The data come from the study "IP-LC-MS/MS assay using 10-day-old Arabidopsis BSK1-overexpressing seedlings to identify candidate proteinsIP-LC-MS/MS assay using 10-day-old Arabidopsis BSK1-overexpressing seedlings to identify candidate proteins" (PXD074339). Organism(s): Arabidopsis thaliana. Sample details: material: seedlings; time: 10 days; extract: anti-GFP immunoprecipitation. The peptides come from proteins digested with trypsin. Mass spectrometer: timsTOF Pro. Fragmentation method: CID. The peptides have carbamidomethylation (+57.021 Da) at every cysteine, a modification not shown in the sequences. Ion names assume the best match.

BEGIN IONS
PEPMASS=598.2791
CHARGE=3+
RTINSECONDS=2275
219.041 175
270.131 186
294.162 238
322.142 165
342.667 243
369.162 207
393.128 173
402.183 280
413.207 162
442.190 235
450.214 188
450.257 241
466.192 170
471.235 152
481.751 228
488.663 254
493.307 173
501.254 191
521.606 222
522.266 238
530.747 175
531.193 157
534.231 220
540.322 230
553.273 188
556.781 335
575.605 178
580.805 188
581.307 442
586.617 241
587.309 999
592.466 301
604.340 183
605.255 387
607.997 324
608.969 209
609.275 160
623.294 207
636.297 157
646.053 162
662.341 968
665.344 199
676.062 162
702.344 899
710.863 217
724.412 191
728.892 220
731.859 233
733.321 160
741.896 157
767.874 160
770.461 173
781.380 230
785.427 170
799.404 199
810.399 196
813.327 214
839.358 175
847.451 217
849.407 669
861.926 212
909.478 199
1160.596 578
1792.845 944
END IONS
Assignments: 450.257 = y(3) +FQR | 587.309 = y(4) +H | 294.162 = y(4)++ | 702.344 = y(5) +D | 849.407 = y(6) +F | 481.751 = y(7)++ +L | 1160.596 = y(9) +PT | 580.805 = y(9)++ | 662.341 = y(10)++ +Y | 781.380 = y(12)++ +TH | 342.667 = y(5)-H2O++ | 813.327 = b(7)-H2O | 1792.845 = precursor | 402.183 = internal THY
Hits: {"ACTHYPTLFDHFQR": "fairly high, 90%"}
Modifications: only the fixed ones
Elemental formula: C81H113N23O22S
Calculated monoisotopic mass: 1791.8151 Da
Precursor error: +0.2 ppm
Explained intensity: 40%
Bond coverage: 8 of 13
Residues the ladder does not order: A1-C2, T3-H4, P6-T7, F12-R14